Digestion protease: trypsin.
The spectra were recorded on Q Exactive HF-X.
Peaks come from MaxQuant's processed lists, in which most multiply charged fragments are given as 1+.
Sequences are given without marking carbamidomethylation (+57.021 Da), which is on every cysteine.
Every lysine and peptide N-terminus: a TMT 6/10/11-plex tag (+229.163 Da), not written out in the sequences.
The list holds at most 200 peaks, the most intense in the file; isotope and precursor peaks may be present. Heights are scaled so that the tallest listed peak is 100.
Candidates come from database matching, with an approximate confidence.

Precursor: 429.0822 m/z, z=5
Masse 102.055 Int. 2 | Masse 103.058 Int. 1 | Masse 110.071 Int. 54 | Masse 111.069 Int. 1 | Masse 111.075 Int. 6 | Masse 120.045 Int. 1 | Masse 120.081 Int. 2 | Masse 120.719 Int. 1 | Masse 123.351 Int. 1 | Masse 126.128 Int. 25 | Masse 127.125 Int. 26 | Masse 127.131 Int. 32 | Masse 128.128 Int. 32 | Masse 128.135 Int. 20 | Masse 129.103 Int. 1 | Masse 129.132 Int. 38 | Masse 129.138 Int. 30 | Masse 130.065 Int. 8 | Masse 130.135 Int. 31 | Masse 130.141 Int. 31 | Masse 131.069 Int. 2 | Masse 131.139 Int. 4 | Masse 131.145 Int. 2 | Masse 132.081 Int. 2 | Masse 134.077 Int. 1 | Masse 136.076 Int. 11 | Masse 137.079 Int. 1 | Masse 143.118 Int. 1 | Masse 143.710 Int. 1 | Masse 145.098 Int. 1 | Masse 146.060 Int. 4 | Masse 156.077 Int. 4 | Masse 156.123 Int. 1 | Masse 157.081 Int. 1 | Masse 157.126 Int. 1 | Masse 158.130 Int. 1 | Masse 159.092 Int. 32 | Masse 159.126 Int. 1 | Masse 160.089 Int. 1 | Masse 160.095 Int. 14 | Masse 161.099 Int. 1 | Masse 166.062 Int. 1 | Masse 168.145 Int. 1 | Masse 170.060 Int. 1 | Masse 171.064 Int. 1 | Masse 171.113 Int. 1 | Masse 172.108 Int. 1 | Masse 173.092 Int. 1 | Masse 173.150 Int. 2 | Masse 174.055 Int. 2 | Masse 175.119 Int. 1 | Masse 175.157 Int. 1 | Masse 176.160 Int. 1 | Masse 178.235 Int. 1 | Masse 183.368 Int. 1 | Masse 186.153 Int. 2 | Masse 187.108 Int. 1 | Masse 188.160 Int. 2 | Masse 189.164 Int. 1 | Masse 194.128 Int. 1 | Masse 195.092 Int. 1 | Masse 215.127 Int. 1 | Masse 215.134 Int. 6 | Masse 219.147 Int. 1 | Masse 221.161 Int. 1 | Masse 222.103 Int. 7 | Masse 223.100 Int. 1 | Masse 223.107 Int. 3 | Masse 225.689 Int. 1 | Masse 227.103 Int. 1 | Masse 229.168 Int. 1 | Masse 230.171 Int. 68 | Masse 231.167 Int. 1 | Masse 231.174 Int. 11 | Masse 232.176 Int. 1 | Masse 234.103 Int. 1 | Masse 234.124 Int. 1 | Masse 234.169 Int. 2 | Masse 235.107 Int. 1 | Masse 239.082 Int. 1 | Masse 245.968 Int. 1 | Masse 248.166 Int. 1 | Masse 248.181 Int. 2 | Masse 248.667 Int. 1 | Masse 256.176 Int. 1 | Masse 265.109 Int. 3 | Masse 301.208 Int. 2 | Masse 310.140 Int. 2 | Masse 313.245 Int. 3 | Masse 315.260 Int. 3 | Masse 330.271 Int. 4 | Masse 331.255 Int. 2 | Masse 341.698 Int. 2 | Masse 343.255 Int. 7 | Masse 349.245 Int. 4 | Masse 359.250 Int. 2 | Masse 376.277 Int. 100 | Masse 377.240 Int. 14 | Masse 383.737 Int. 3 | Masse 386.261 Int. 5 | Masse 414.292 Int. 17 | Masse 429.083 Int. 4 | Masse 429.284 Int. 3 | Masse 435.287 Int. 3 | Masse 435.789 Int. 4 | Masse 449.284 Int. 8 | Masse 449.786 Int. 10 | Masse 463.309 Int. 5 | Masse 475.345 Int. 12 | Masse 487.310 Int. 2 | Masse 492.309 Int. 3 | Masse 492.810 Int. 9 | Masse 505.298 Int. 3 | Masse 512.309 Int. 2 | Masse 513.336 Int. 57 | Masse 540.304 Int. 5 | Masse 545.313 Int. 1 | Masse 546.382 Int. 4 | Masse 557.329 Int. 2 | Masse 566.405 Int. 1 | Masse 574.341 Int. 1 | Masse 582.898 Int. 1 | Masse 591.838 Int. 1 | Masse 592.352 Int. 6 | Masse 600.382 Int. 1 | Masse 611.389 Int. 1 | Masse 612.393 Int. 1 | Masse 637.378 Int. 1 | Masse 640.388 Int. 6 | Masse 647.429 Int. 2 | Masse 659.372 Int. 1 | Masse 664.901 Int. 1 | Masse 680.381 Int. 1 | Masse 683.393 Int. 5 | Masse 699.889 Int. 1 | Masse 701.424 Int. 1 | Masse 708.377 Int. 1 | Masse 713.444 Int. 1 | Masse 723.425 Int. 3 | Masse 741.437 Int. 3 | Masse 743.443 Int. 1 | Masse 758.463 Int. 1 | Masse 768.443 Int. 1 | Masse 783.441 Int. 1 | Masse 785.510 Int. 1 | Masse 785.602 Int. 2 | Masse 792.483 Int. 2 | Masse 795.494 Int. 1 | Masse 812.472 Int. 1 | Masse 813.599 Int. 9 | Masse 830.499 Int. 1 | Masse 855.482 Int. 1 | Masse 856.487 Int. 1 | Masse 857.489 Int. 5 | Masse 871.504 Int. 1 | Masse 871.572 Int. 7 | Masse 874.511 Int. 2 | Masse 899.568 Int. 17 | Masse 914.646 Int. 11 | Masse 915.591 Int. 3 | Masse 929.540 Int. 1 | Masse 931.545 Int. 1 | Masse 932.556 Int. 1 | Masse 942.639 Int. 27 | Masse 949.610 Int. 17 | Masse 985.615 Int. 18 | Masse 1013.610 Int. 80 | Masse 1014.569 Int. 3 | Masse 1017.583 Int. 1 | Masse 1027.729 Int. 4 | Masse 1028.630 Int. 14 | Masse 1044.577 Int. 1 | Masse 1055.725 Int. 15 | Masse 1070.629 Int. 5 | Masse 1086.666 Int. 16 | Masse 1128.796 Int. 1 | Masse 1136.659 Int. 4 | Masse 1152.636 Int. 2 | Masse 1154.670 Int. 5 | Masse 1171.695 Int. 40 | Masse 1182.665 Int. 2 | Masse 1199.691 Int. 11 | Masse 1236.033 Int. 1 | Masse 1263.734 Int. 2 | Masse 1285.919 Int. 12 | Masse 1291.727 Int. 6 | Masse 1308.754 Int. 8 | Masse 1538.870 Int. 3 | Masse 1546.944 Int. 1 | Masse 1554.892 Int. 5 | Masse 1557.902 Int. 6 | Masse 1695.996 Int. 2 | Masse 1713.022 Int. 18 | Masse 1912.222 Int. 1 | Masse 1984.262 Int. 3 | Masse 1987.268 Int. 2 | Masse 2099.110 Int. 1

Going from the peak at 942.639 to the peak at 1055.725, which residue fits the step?
Spacing 113.086 -> leucine or isoleucine (L/I), residue mass 113.084.

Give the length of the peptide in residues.
Its length is 10 residues.

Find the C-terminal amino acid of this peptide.
Lysine, written K.

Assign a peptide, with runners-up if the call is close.
1. LLKELHKESK [0.99]

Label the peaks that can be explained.
376.277 y1, 463.309 y2, 592.352 y3, 949.610 y4, 1086.666 y5, 600.382 y6 2+, 664.901 y7 2+, 343.255 b1, 813.599 b3, 942.639 b4, 1055.725 b5, 359.250 y1-NH3, 574.341 y3-H2O, 315.260 a1, 785.602 a3, 914.646 a4, 1027.729 a5, 429.083 precursor 5+, 102.055 imm E, 110.071 imm H, 230.171 intact tag, 126.128 reporter, 127.125 reporter, 127.131 reporter, 128.128 reporter, 128.135 reporter, 129.132 reporter, 129.138 reporter, 130.135 reporter, 130.141 reporter, 131.139 reporter, 131.145 reporter, 103.058 imm E isotope, 111.075 imm H isotope, 231.174 intact tag isotope, 232.176 intact tag 2nd isotope, 429.284 precursor 5+ isotope

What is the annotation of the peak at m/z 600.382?
That peak, m/z 600.382, is y6 2+: the last 6 residues (LHKESK), charge 2+.

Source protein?
DNA-dependent protein kinase catalytic subunit (PRKDC, P78527), residues 3258 to 3267.

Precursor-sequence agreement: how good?
Calculated m/z 429.0824 implies an error of -0.4 ppm.